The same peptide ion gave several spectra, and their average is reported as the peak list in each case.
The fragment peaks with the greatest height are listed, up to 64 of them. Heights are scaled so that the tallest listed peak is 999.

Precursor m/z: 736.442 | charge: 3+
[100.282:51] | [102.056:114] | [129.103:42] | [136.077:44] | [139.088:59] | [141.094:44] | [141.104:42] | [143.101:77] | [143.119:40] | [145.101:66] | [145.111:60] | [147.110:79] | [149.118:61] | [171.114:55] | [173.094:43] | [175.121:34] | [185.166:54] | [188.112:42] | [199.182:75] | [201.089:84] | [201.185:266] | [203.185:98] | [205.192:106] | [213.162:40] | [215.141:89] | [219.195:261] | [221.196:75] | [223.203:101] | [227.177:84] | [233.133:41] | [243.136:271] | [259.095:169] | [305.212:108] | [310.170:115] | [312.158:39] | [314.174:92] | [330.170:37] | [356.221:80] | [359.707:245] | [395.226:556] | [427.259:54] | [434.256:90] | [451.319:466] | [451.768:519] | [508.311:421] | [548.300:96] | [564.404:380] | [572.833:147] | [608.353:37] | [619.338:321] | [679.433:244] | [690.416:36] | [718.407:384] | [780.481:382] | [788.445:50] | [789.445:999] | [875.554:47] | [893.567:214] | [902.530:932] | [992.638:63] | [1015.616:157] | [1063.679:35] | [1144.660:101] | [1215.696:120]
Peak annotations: Imm-E (102.06), int(AV-CO) (143.12), int(AV) (171.11), int(EA-CO) (173.09), int(VL-CO) (185.17), int(LI-CO) (199.18), int(EA) (201.09), int(VL) (213.16), int(LT) (215.14), int(LI) (227.18), int(IE) (243.14), intact tag (305.21), int(LTD-H2O) (312.16), int(IEA) (314.17), int(LTD) (330.17), int(LIE) (356.22), int(ALIE) (427.26), b1 (434.26), y1 (451.32), b2 (548.30), y2 (564.40), b3 (619.34), y3 (679.43), a4 (690.42), b4 (718.41), y4 (780.48), b5 (789.45), y5-H2O (875.55), y5 (893.57), b6 (902.53), y6 (992.64), b7 (1015.62), y7 (1063.68), b8 (1144.66), b9 (1215.70)
Plausible peptides:
- [+304.2054]-ENAVALIEAVLTDLK[+304.2054] | 0.99
Mods: an iTRAQ 8-plex tag on the N-terminus and an iTRAQ 8-plex tag on K15; Formula: C85[13C]14H171N23[15N]2O30; Calculated mass: 2206.3034 Da; Share of listed intensity explained: 62%; Bond coverage: 14 of 14; Order taken from the database: none

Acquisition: The analysed material came from Escherichia coli. Tandem mass spectra were obtained by HCD.